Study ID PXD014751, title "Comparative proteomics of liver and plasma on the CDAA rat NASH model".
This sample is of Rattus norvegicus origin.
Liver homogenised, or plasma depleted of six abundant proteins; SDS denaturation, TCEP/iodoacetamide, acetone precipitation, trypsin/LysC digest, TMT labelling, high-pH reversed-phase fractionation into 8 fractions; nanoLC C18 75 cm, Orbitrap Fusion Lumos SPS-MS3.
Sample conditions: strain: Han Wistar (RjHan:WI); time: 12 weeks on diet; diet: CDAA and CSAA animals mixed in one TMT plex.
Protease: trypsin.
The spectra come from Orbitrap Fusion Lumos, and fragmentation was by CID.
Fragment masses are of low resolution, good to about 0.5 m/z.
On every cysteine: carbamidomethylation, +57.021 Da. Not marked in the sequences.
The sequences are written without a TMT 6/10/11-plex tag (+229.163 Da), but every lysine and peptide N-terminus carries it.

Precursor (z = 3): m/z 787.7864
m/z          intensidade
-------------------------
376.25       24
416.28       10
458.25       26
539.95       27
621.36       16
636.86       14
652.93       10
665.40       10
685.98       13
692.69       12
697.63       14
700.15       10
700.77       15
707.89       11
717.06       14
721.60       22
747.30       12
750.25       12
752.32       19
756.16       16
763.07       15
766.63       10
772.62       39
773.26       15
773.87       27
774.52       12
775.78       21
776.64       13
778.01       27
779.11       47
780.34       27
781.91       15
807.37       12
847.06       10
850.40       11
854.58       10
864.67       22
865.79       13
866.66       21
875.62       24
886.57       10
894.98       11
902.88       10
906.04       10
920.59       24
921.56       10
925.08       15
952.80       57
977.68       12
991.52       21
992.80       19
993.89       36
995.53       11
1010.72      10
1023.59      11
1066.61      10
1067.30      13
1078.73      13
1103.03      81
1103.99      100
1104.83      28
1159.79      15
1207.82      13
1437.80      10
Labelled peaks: 376.25 (y1 +K) | 864.67 (y3 +MK) | 977.68 (y4 +I) | 1078.73 (y5 +T) | 539.95 (y5++) | 1207.82 (y6 +E) | 685.98 (y7++ +Y) | 721.60 (y8++ +A) | 778.01 (y9++ +L) | 952.80 (y11++ +YW) | 458.25 (b2 +LD) | 621.36 (b3 +Y) | 807.37 (b4 +W) | 920.59 (b5 +L) | 991.52 (b6 +A) | 993.89 (b12++) | 781.91 (parent-H2O+++) | 865.79 (y3 isotope) | 921.56 (b5 isotope)
Best candidate: LDYWLAYETIMKK
P(correct): 99%
Chemical formula: C104[13C]12H180N19[15N]3O27S
Precursor error: -2.1 ppm
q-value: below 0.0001
Source protein: L-gulonolactone oxidase (Gulo, P10867)
Location: 377-389
Taxon: Rattus norvegicus
Precursor neutral mass: 2360.337 Da
Order not fixed by the main ion series: L1-D2, M11-K12